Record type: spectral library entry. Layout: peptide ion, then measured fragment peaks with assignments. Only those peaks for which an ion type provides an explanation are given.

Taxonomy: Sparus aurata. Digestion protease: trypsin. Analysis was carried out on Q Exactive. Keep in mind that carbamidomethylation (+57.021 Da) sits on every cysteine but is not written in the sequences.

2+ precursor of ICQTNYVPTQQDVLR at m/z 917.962
133.0420/6[imm(C(cam))] 136.0745/8[imm(Y)] 175.1182/16[y1] 230.1122/3[internal-QT]
246.1249/3[a2] 274.1206/13[b2] 289.0945/7[internal-CQ] 327.1649/3[internal-PTQ]
377.1814/3[internal-NYV] 379.1602/5[internal-TNY] 387.2682/5[y3] 402.1780/3[b3]
485.2159/3[b4-18] 502.2952/4[y4] 780.3289/4[b6] 939.4820/4[y8-17]
956.5104/100[y8] 1055.5774/19[y9] 1218.6418/14[y10] 1332.6808/9[y11]
1433.7281/11[y12] 1544.7595/4[y13-17] 1561.7880/3[y13] 1562.7797/4[y13+i]
Assignment confidence: near certain, 99%

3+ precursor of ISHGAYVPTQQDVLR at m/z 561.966
129.0653/13[internal-GA] 136.0750/100[imm(Y)] 158.0915/11[y1-17] 171.1118/21[internal-PT-28]
173.1275/15[a2] 175.1180/55[y1] 181.0962/16[internal-PT-18] 195.0863/10[internal-HG]
199.1066/14[internal-PT] 201.1223/21[b2] 225.0968/10[internal-SH] 288.2012/19[y2]
292.1271/14[internal-GAY] 309.1535/14[internal-PTQ-18] 327.1642/10[internal-PTQ] 338.1799/10[b3]
370.7043/16[y6-18(2+)] 387.2691/35[y3] 429.1859/14[internal-HGAY] 466.2383/26[b5]
478.7584/38[y8(2+)] 502.2954/41[y4] 601.3060/16[y10-17(2+)] 613.3271/11[y5-17]
629.3008/68[b6] 630.3547/66[y5] 700.3748/15[a7] 710.3582/13[b7-18]
728.3680/67[b7] 741.3869/22[y6-17] 758.4109/49[y6] 859.4586/42[y7]
938.4995/29[y8-18] 956.5104/40[y8]
Assignment confidence: near certain, 99%

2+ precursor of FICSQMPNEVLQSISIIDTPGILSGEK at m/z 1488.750
212.1010/12[internal-PN] 233.1630/9[a2] 261.1552/16[b2] 341.1427/15[internal-PNE]
376.1252/33[internal-CSQ] 420.2059/21[y4] 421.1871/15[b3] 440.2112/26[internal-PNEV]
507.1650/10[internal-CSQM] 533.2897/30[y5] 553.2959/11[internal-PNEVL] 636.2733/15[b5]
681.3527/20[internal-PNEVLQ] 767.3161/32[b6] 782.4399/10[y8-18] 800.4453/100[y8]
901.4916/56[y9] 1016.5141/34[y10] 1129.5995/41[y11] 1130.5985/56[y11+i]
1206.5217/12[b10] 1242.6876/19[y12] 1329.7147/49[y13] 1442.7915/10[y14]
1529.8254/28[y15] 1640.8607/9[y16-17] 1641.8580/13[y16-17+i] 1657.8912/10[y16]
1658.8929/19[y16+i] 1770.9637/20[y17] 1771.9698/29[y17+i] 2210.1646/28[y21]
2211.1694/42[y21+i]
Assignment confidence: near certain, 99%

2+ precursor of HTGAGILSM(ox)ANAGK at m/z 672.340
110.0709/100[imm(H)] 129.1015/41[y1-18] 130.0855/17[y1-17] 147.1118/24[y1]
186.1223/8[y2-18] 204.1330/23[y2] 211.1173/8[a2] 239.1122/44[b2]
275.1695/12[y3] 367.1714/6[b4] 389.2115/6[y4] 460.2485/11[y5]
537.2736/6[b6] 630.3177/7[y7-64] 640.3377/15[prec-64(2+)] 640.8374/18[prec-64(2+)+i]
650.3590/8[b7] 663.3300/22[prec-18(2+)] 694.3145/6[y7] 743.3994/6[y8-64]
807.3951/7[y8] 977.4969/6[y10] 1041.5615/15[y12-64] 1105.5585/12[y12]
1142.6106/6[y13-64] 1206.6045/7[y13]
Assignment confidence: near certain, 99%